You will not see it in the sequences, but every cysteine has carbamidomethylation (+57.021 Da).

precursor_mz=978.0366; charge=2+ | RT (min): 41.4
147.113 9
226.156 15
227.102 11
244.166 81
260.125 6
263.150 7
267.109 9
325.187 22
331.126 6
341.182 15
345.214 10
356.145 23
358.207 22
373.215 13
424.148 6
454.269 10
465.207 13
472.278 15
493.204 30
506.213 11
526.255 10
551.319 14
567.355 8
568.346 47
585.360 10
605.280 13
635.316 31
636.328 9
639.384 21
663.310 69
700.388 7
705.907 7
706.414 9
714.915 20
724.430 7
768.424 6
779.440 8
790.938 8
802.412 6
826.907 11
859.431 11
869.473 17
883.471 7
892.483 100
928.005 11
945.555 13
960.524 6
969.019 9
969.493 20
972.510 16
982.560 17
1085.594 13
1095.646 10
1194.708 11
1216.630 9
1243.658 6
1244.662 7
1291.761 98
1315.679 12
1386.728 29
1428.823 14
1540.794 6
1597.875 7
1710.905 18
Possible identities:
* VAPEEHPVLLTEAPLNPK via the M+1 peak - probable
Modified residues: none; Formula: C89H144N22O27
Peak annotations: 147.11 y1, 226.16 y2-18, 227.10 int(PE), 244.17 y2, 267.11 int(EH), 325.19 int(PLN), 341.18 y3-17, 356.15 int(PEE), 358.21 y3, 454.27 y4-17, 493.20 int(PEEH), 526.26 b5, 551.32 y5-17, 568.35 y5, 635.32 a6, 639.38 y6, 663.31 b6, 705.91 y13-18(2+), 706.41 y13-18(2+)+i, 714.92 y13(2+), 768.42 y7, 779.44 y14(2+), 859.43 b8, 869.47 y8, 883.47 y16-18(2+), 892.48 y16(2+), 928.01 y17(2+), 969.02 prec-17(2+), 972.51 b9, 982.56 y9, 1085.59 b10, 1095.65 y10, 1194.71 y11, 1291.76 y12, 1315.68 b12, 1386.73 b13, 1428.82 y13, 1710.91 b16

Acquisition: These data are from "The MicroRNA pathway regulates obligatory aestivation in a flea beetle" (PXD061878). Source organism: Psylliodes chrysocephalus. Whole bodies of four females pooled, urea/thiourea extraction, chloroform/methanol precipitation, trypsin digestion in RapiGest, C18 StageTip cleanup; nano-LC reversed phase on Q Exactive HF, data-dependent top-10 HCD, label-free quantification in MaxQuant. Experimental condition: material: whole body, adult females (pool of 4). Protein digestion was performed with trypsin. Fragmentation = HCD.